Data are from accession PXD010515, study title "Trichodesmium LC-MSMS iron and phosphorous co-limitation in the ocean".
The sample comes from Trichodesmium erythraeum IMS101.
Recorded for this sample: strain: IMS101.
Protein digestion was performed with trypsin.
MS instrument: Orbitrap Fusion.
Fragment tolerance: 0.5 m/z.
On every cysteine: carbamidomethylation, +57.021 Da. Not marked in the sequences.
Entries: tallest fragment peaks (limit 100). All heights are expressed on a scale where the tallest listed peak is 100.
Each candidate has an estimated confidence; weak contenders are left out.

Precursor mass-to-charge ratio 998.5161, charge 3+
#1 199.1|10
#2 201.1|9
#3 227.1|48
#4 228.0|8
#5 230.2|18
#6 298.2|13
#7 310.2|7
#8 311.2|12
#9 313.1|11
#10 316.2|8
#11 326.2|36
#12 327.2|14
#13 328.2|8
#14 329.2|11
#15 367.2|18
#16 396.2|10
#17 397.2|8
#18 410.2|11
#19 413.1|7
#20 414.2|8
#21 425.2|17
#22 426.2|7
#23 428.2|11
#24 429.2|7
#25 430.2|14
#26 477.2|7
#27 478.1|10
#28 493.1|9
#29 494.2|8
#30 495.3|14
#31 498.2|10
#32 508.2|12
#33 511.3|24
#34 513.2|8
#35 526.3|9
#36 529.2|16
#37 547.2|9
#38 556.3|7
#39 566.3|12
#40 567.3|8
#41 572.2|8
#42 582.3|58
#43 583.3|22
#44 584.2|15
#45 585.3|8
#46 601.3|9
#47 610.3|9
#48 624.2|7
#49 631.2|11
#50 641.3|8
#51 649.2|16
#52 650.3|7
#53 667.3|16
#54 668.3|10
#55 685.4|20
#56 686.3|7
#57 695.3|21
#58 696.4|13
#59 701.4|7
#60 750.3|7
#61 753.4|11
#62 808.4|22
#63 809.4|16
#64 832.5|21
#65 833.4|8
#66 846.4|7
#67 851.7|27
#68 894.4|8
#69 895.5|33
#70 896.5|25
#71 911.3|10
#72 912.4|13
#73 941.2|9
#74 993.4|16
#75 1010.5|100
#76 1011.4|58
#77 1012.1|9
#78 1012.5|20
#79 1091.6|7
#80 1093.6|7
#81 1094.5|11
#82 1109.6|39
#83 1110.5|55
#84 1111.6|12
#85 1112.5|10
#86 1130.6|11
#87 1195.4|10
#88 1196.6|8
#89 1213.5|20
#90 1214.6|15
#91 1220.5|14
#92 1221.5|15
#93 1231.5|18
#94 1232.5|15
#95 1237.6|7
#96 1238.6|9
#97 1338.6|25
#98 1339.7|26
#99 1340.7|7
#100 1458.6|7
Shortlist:
1. VGSTTTPNTTGLTPEVVTQVN(deam)SLLSQGYK: 90%
Modifications: deamidation on N21
Formula: C129H213N33O48
Calculated mass: 2992.5241 Da
Mass error: +0.8 ppm
Matched intensity: 38%
Taxon: Trichodesmium erythraeum
Measured neutral mass: 2992.526 Da
Order taken from the database: V1-T6, P7-L12, P14-V17, Y28-K29
Peak annotations:
- y(2), 310.2
- y(3), 367.2
- y(4), 495.3
- y(5), 582.3
- y(6), 695.3
- y(7), 808.4
- y(8), 895.5
- y(9), 1010.5
- y(10), 1109.6
- y(11), 1237.6
- y(12), 1338.6
- b(6), 547.2
- b(12), 1130.6
- b(13), 1231.5
- b(22)²⁺, 1093.6
- y(4)-H2O, 477.2
- y(10)-H2O, 1091.6
- b(5)-H2O, 428.2
- b(6)-H2O, 529.2
- b(13)-H2O, 1213.5
- y(5) iso1, 583.3
- y(6) iso1, 696.4
- y(9) iso1, 1011.4
- b(13) iso1, 1232.5
- y(12) iso1, 1339.7